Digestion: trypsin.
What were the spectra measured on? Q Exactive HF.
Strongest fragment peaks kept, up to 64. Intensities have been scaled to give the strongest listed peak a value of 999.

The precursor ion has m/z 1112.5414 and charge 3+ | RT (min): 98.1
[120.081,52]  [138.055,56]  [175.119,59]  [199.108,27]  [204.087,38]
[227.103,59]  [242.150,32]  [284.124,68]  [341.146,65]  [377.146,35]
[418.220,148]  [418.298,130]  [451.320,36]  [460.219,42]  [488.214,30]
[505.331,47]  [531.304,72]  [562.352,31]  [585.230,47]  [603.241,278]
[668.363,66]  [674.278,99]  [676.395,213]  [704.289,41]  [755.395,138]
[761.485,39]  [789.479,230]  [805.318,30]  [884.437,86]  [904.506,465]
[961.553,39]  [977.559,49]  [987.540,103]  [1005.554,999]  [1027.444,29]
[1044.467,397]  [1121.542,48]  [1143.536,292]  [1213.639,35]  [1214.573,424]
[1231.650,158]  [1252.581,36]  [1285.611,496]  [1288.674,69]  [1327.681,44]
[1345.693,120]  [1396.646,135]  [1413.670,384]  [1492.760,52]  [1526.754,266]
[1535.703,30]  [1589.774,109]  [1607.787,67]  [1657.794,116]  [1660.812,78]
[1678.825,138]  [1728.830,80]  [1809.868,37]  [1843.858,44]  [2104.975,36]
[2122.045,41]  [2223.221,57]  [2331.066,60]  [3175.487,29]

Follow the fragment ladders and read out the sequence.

The precursor at m/z 1112.5414, charge 3+, has a neutral mass of 3334.602 Da.

The y-ion series, read from the C-terminus, with a start of 19.018 (water plus a proton):
y1 175.119: +156.101 = R
y3 418.220: +243.101 = tentatively D + Q, or E + N, or G + W, order unknown
y4 531.304: +113.084 = L/I
y5 668.363: +137.059 = H
y6 755.395: +87.032 = S
y7 884.437: +129.042 = E
y8 1044.467: +160.030 = C(+57.02)
y9 1143.536: +99.069 = V
y10 1214.573: +71.037 = A
y11 1285.611: +71.038 = A
y12 1413.670: +128.059 = Q
y13 1526.754: +113.084 = L/I
y14 1657.794: +131.040 = M
y15 1728.830: +71.036 = A
y16 1843.858: +115.028 = D
y? 2104.975: +261.117 = tentatively F + N, order unknown
y? 2331.066: +226.091 = tentatively E + P, order unknown
From: last y ion; to: whole peptide (MH+); difference: 1004.54 = an unassigned stretch

b-ion ladder, read starting at the N-terminus, from a single proton (1.007):
b1 418.298: +417.291 = L/I with the terminal +304.21
b2 505.331: +87.033 = S
b3 562.352: +57.021 = G
b4 676.395: +114.043 = N
b5 789.479: +113.084 = L/I
b6 904.506: +115.027 = D
b7 1005.554: +101.048 = T
b9 1231.650: +226.096 = tentatively E + P, order unknown
b10 1288.674: +57.024 = G
b11 1345.693: +57.019 = G
b12 1492.760: +147.067 = F
b13 1607.787: +115.027 = D
b14 1678.825: +71.038 = A
b15 1809.868: +131.043 = M
b? 2122.045: +312.177 = an unassigned stretch

What the steps support is [TMTpro]-LSGNLDT<226.096>GGFDAMLQAAVC[Carbamidomethyl]ESHL<243.101>R; they leave the rest open. Mass does not tell L from I, so L stands for either.

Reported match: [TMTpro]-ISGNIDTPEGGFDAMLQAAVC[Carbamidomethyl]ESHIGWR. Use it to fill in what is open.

226.096 = PE (calculated 226.095)
243.101 = GW (calculated 243.101)
Its calculated mass is 3334.604 Da, and the precursor gives 3334.602.

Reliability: 99%
Peak assignments: imm(F) (120.081); y(1) (175.119); int(TP) (199.108); int(PE) (227.103); int(LQ) (242.150); int(PEG) (284.124); int(PEGG) (341.146); int(GGFD) (377.146); y(3) (418.220); b(1) (418.298); int(PEGGF) (488.214); b(2) (505.331); y(4) (531.304); b(3) (562.352); int(PEGGFD) (603.241); y(5) (668.363); b(4) (676.395); y(6) (755.395); a(5) (761.485); b(5) (789.479); y(7) (884.437); b(6) (904.506); a(7) (977.559); b(7)-H2O (987.540); b(7) (1005.554); y(8)-NH3 (1027.444); y(8) (1044.467); y(9) (1143.536); b(9)-H2O (1213.639); y(10) (1214.573); b(9) (1231.650); y(11) (1285.611); b(10) (1288.674); b(11)-H2O (1327.681); b(11) (1345.693); y(12)-NH3 (1396.646); y(12) (1413.670); b(12) (1492.760); y(13) (1526.754); b(13)-H2O (1589.774); b(13) (1607.787); y(14) (1657.794); b(14)-H2O (1660.812); b(14) (1678.825); y(15) (1728.830); b(15) (1809.868); y(16) (1843.858); y(19) (2104.975); b(18) (2122.045); y(21) (2331.066)